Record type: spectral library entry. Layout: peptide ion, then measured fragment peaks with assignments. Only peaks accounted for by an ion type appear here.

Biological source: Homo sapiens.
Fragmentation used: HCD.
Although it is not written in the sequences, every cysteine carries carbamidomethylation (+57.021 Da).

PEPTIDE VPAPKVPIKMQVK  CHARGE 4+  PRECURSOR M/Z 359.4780
129.102:939 y(1)-H2O
130.086:148 y(1)-NH3
141.102:754 int(PA-CO)
147.113:241 y(1)
169.097:459 int(PA)
169.134:53 a(2)
183.149:453 int(PI-CO)
197.129:37 b(2)
211.144:134 int(PI)
226.155:1000 int(PK)
238.154:29 b(5)-H2O++
242.185:29 int(IK)
246.181:138 y(2)
247.160:129 b(5)++
260.105:49 int(MQ)
281.842:198 y(7)+++
297.193:56 int(APK)
325.224:545 int(PKV)
334.711:116 y(12)++++
334.960:37 y(12)++++ isotope
356.228:38 y(3)-H2O
374.240:43 y(3)
389.914:182 y(10)+++
394.244:65 int(PAPK)
396.261:171 int(APKV)
413.592:134 y(11)+++
422.260:562 y(7)++
445.944:396 y(12)+++
465.321:40 a(5)
475.301:54 b(5)-H2O
487.270:111 y(4)-H2O
493.315:122 b(5)
505.281:379 y(4)
584.367:446 y(10)++
598.337:72 int(PIKMQ)
619.883:52 y(11)++
633.374:472 y(5)
697.406:194 int(PIKMQV)
746.459:133 y(6)
843.514:866 y(7)
942.585:209 y(8)
Match confidence: 0.99

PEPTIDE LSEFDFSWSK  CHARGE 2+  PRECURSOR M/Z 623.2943
102.055:491 imm. E
120.081:1000 imm. F
129.102:308 y(1)-H2O
130.086:154 y(1)-NH3
147.113:304 y(1)
159.092:628 imm. W
173.129:920 a(2)
183.113:510 b(2)-H2O
189.087:347 int(SE-CO)
199.071:220 int(SE-H2O)
201.123:497 b(2)
216.134:163 y(2)-H2O
217.082:483 int(SE)
217.097:58 int(FS-H2O)
234.145:942 y(2)
235.108:266 int(FS)
246.124:134 int(SW-CO)
263.103:346 int(FD)
274.119:210 int(SW)
312.155:299 b(3)-H2O
332.125:106 int(DFS-H2O)
346.140:58 int(SEF-H2O)
350.135:201 int(DFS)
361.151:73 int(SWS)
364.151:86 int(SEF)
374.135:239 int(EFD-H2O)
392.146:130 int(EFD)
402.213:51 y(3)-H2O
410.171:104 int(FDF)
420.224:698 y(3)
489.246:88 y(4)-H2O
497.204:101 int(FDFS)
507.256:745 y(4)
636.316:62 y(5)-H2O
654.325:594 y(5)
751.342:54 y(6)-H2O
769.353:453 y(6)
916.422:402 y(7)
1027.453:60 y(8)-H2O
1045.464:152 y(8)
1114.482:62 y(9)-H2O
1132.495:239 y(9)
Match confidence: 0.99

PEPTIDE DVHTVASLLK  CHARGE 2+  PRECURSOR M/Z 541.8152
110.072:846 imm. H
129.103:451 y(1)-H2O
130.087:451 y(1)-NH3
147.113:675 y(1)
173.129:44 int(TV-CO)
187.108:402 a(2)
201.124:44 int(TV)
237.135:113 int(VH)
239.114:178 int(HT)
242.186:45 y(2)-H2O
260.197:271 y(2)
334.151:226 b(3)-H2O
338.184:76 int(VHT)
352.162:521 b(3)
373.281:39 y(3)
385.248:31 int(ASLL)
425.762:598 y(8)-H2O++
434.767:1000 y(8)++
435.201:117 b(4)-H2O
437.255:31 int(VHTV)
453.211:243 b(4)
460.314:39 y(4)
475.295:121 y(9)-H2O++
484.304:118 y(9)++
531.351:186 y(5)
532.809:259 precursor-H2O++
534.272:172 b(5)-H2O
552.279:185 b(5)
623.315:201 b(6)
630.419:302 y(6)
692.341:320 b(7)-H2O
710.346:185 b(7)
731.467:855 y(7)
805.423:330 b(8)-H2O
850.519:31 y(8)-H2O
868.528:272 y(8)
Match confidence: 0.99

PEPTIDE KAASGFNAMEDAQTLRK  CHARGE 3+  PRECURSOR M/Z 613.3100
120.080:364 imm. F
129.102:1000 y(1)-H2O
130.086:45 y(1)-NH3
147.112:229 y(1)
159.077:60 int(AS)
200.139:48 b(2)
271.175:64 b(3)
338.672:97 b(7)++
358.723:404 y(6)++
365.680:87 b(8)-NH3++
374.193:122 b(8)++
416.235:106 y(7)++
517.347:524 y(4)
562.296:134 b(6)
607.634:742 precursor-NH3+++
645.401:381 y(5)
676.340:436 b(7)
716.437:444 y(6)
730.352:113 b(8)-NH3
740.854:71 y(13)++
747.377:935 b(8)
784.390:109 y(14)++
819.893:503 y(15)++
831.464:692 y(7)
846.908:102 y(16)-NH3++
855.421:678 y(16)++
878.410:293 b(9)
942.503:111 y(8)-H2O
960.513:866 y(8)
1007.454:85 b(10)
1091.539:433 y(9)
Match confidence: 0.99

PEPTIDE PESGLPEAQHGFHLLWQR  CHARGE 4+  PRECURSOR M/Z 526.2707
110.072:383 imm. H
120.081:78 imm. F
175.119:324 y(1)
195.088:93 int(HG)
199.108:831 a(2)
227.103:772 b(2)
274.104:99 int(ESG)
286.152:92 y(2)-NH3
298.142:123 int(PEA)
303.178:168 y(2)
314.134:148 b(3)
342.157:130 int(HGF)
371.156:112 b(4)
426.199:102 int(PEAQ)
426.746:103 y(6)++
456.247:486 a(5)
466.232:120 b(5)-H2O
472.232:65 y(3)-NH3
484.241:460 b(5)
489.258:911 y(3)
528.788:64 y(8)++
540.281:257 y(13)+++
540.615:314 y(13)+++ isotope
563.258:106 int(PEAQH)
597.321:335 y(9)++
602.343:1000 y(4)
652.840:163 y(10)-NH3++
694.324:136 b(13)++
696.868:291 y(11)++
710.337:109 b(7)
715.426:510 y(5)
752.382:90 y(12)-H2O++
761.391:96 y(12)++
761.891:105 y(12)++ isotope
809.917:440 y(13)++
852.485:281 y(6)
999.554:159 y(7)
1056.577:415 y(8)
1193.635:130 y(9)
Match confidence: 0.99